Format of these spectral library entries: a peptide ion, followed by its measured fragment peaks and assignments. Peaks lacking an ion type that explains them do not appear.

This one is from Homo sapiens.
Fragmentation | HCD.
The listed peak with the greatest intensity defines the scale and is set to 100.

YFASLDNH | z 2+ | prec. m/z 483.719
110.072  11 [immonium H] / 120.081  50 [immonium F] / 136.076  95 [immonium Y] / 156.077  24 [y1]
173.129  3 [internal-SL-28] / 201.123  2 [internal-SL] / 252.109  6 [y2-18] / 253.093  8 [y2-17]
270.119  17 [y2] / 283.144  100 [a2] / 311.137  16 [b2] / 367.139  2 [y3-18]
368.121  2 [y3-17] / 382.176  2 [b3] / 385.147  10 [y3] / 568.236  3 [y5-17]
585.264  11 [y5] / 639.278  12 [y6-17] / 656.298  27 [y6] / 786.341  2 [y7-17]
Match probability: 0.98

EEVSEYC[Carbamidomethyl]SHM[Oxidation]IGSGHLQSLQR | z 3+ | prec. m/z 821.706
110.071  29 [immonium H] / 136.076  20 [immonium Y] / 175.119  23 [y1] / 199.071  17 [internal-SE-18]
217.082  14 [internal-SE] / 231.097  54 [a2] / 241.081  39 [b2-18] / 259.092  100 [b2]
340.150  17 [b3-18] / 358.162  10 [b3] / 427.182  13 [b4-18] / 503.293  19 [y4]
541.788  12 [y10^2+] / 631.354  27 [y5] / 702.654  11 [y18^3+] / 740.377  12 [y13^2+]
744.436  27 [y6] / 751.896  9 [y14-64^2+] / 783.891  13 [y14^2+] / 815.702  11 [parent-18^3+]
831.909  16 [y15-64^2+] / 863.910  16 [y15^2+] / 913.442  23 [y16-64^2+] / 938.520  11 [y8]
945.441  25 [y16^2+] / 1021.479  33 [y18-64^2+] / 1053.479  35 [y18^2+] / 1071.014  14 [y19-64^2+]
1082.571  32 [y10] / 1103.011  13 [y19^2+] / 1195.657  15 [y11]
Match probability: 0.99